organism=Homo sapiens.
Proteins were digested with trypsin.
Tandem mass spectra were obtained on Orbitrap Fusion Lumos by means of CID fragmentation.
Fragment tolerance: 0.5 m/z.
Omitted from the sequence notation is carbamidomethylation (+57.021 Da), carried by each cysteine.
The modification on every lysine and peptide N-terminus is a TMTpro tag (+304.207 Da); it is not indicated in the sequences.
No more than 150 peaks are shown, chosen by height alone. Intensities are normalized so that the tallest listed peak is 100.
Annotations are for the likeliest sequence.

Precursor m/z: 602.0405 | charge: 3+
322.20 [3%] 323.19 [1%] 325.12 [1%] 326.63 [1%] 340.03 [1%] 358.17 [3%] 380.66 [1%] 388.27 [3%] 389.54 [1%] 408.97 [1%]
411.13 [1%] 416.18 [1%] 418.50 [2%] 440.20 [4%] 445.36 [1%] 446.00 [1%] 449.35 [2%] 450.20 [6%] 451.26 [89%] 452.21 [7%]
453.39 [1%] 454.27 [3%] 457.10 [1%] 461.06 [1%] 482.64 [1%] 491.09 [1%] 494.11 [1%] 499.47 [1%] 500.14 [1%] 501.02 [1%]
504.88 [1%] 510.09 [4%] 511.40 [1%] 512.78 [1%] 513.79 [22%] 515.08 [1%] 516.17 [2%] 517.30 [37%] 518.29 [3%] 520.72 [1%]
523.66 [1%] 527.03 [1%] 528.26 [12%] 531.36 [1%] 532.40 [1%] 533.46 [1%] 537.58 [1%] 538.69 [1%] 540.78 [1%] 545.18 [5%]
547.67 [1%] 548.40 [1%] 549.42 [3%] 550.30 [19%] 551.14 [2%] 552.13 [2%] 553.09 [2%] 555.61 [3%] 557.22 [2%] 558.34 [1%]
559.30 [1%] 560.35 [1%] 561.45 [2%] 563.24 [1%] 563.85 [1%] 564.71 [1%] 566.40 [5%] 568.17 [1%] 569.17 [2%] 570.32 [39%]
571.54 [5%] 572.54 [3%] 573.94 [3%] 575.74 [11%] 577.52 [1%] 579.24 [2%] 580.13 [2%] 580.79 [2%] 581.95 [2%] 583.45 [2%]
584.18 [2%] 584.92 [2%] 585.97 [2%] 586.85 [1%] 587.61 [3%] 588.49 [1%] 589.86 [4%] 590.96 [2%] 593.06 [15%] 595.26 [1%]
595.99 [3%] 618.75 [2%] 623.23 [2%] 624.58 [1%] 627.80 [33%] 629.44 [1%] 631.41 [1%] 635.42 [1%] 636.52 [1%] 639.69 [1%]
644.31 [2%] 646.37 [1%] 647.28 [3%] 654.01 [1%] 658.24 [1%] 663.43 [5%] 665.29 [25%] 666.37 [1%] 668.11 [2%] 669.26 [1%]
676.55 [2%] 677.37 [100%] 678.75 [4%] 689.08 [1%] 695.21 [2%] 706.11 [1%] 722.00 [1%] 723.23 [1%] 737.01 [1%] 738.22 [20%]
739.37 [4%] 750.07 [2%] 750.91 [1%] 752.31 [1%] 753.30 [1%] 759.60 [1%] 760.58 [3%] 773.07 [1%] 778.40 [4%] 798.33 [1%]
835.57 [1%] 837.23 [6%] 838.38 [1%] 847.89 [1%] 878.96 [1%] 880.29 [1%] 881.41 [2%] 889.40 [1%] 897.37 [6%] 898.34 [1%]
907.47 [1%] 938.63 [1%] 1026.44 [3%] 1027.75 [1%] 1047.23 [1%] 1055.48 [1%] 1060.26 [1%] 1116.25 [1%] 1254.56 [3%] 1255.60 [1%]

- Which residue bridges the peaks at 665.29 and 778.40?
  The spacing comes out at 113.11. That corresponds to leucine or isoleucine (L/I), residue mass 113.08.

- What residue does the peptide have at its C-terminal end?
  K (lysine).

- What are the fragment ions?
  451.26 [y1 +K] | 550.30 [y2 +V] | 665.29 [y3 +D] | 778.40 [y4 +L] | 454.27 [y5^2 +E] | 644.31 [y9^2] | 517.30 [b2 +LV] | 449.35 [b6^2] | 1026.44 [b7 +E] | 513.79 [b7^2] | 570.32 [b8^2 +L] | 1254.56 [b9 +D] | 627.80 [b9^2] | 677.37 [b10^2 +V] | 647.28 [y3-H2O] | 440.20 [b6-H2O^2] | 618.75 [b9-H2O^2] | 452.21 [y1+i] | 518.29 [b2+i] | 551.14 [y2+i] | 666.37 [y3+i] | 1255.60 [b9+i]

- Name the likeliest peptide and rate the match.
  #1 LVPPSVELDVK	99%

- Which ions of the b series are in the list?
  b2, b6, b7, b8, b9 and b10.

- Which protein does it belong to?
  Titin (TTN, Q8WZ42), residues 18432 to 18442.